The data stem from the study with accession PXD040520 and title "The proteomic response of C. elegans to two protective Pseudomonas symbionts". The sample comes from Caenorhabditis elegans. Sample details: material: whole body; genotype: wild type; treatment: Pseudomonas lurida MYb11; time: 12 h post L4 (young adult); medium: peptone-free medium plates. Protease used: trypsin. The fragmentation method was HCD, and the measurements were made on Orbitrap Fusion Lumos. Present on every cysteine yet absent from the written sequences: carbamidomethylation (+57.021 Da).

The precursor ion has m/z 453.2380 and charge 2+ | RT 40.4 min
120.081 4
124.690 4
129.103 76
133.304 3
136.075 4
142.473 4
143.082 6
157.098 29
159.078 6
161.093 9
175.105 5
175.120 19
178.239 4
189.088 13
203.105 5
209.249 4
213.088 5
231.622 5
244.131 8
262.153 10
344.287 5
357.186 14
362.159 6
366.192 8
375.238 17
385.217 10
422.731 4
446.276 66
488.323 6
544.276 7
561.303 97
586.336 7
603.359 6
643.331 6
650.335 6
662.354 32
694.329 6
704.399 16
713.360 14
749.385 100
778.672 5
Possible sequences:
  GVSTN(+0.98)ALSR (0.99)
PTMs: deamidation on N5; Elemental formula: C36H64N12O15; Calculated monoisotopic mass: 904.4614 Da; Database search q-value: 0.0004; Protein's organism: Caenorhabditis elegans
Peak identities:
129.103 → a2
157.098 → b2
161.093 → internal ST-CO
175.120 → y1
189.088 → internal ST
244.131 → b3
262.153 → y2
366.192 → y7-H2O++
375.238 → y3
446.276 → y4
544.276 → y5-NH3
561.303 → y5
662.354 → y6
749.385 → y7